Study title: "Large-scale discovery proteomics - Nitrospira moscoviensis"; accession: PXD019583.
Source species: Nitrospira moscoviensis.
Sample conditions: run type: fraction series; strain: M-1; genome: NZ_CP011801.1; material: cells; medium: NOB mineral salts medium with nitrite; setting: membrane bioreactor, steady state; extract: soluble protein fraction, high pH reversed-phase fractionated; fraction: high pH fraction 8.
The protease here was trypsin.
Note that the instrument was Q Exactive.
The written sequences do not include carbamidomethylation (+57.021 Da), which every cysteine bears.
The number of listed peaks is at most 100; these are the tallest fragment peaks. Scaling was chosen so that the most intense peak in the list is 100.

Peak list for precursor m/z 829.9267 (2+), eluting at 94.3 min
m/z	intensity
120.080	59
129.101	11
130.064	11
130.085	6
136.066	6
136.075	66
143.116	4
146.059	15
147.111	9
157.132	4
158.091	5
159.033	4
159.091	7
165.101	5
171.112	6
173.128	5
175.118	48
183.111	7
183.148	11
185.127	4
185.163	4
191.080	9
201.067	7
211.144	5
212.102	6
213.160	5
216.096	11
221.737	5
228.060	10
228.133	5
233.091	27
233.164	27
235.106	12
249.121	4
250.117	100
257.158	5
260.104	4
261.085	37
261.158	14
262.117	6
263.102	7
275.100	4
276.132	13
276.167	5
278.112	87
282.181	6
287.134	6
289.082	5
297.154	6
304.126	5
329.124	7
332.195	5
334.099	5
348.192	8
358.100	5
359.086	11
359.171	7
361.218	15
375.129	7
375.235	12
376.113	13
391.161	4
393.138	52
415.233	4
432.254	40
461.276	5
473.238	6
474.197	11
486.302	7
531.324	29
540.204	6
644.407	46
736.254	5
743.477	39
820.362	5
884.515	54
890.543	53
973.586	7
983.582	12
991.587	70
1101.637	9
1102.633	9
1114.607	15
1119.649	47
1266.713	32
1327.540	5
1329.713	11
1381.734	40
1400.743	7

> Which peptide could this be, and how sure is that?
  NYDFQTFVLVASVR	almost certain

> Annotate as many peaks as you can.
immonium F at 120.08, immonium Y at 136.08, internal VA-CO at 143.12, y1-NH3 at 158.09, internal VA at 171.11, y1 at 175.12, internal VL-CO at 185.16, internal VL at 213.16, internal DF-CO at 235.11, internal TF at 249.12, a2 at 250.12, y2-NH3 at 257.16, b2-H2O at 260.10, b2-NH3 at 261.09, internal DF at 263.10, internal FQ at 276.13, b2 at 278.11, internal TFV at 348.19, y3 at 361.22, b3-H2O at 375.13, b3-NH3 at 376.11, internal DFQ at 391.16, b3 at 393.14, y4-NH3 at 415.23, y4 at 432.25, internal TFVL at 461.28, y5 at 531.32, b4 at 540.20, y6 at 644.41, y7 at 743.48, y8 at 890.54, y9-H2O at 973.59, y9 at 991.59, y10-H2O at 1101.64, y10-NH3 at 1102.63, y10 at 1119.65, y11 at 1266.71, y12 at 1381.73

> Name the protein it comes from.
Probable transaldolase (tal, A0A0K2G788), residues 153 to 166.

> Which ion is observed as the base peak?
Ion: a2. m/z: 250.117. Corresponds to the first 2 residues (NY), charge 1+, minus CO.

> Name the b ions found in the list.
b2, b3 and b4.

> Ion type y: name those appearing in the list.
y1, y3, y4, y5, y6, y7, y8, y9, y10, y11 and y12.